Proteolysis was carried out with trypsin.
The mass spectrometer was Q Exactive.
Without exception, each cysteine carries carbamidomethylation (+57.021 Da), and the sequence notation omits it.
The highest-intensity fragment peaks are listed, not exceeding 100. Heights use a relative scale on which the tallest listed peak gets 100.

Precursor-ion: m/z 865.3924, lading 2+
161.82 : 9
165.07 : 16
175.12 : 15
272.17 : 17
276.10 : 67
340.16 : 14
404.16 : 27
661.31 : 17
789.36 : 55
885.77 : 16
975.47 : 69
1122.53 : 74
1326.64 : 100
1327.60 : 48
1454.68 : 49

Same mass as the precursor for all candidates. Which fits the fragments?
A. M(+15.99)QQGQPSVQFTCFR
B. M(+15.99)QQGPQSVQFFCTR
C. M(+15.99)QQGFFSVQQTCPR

C (M(+15.99)QQGFFSVQQTCPR).

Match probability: 0.99
Fragment assignments: 175.12 is y1, 272.17 is y2, 661.31 is y5, 789.36 is y6, 975.47 is y8, 1122.53 is y9, 1326.64 is y11, 1454.68 is y12, 276.10 is b2, 404.16 is b3, 340.16 is b3-CH4SO